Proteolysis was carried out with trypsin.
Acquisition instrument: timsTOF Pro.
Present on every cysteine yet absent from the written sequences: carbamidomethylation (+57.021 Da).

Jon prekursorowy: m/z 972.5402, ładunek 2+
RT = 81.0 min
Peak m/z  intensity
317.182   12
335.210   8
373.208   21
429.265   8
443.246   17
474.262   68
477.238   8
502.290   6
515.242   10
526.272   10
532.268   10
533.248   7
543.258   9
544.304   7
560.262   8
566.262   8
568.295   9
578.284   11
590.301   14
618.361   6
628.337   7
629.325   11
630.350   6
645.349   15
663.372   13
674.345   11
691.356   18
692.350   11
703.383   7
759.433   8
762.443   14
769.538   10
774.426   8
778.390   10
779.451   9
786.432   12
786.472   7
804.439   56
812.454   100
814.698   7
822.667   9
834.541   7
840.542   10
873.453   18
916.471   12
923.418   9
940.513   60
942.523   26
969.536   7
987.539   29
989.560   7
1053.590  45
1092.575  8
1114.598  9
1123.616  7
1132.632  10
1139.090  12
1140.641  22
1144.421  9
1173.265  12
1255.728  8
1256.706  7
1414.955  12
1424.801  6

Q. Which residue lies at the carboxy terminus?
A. It is arginine (R).

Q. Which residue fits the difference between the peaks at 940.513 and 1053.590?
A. With a residue mass of 113.084, leucine or isoleucine (L/I) matches the gap of 113.077.

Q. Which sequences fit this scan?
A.
1. TLFDTLLSLQPQITPTR	confident, 99%

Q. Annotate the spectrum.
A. int(DTLL) at 443.246 | y4 at 474.262 | b4 at 477.238 | b5-H2O at 560.262 | b5 at 578.284 | y11-H2O++ at 618.361 | b6 at 691.356 | b7-H2O at 786.432 | b7 at 804.439 | y7 at 812.454 | b8-H2O at 873.453 | y8 at 940.513 | y9 at 1053.590 | b10-H2O at 1114.598 | y10-NH3 at 1123.616 | b10 at 1132.632 | y10 at 1140.641

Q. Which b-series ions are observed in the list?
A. b4, b5, b6, b7 and b10.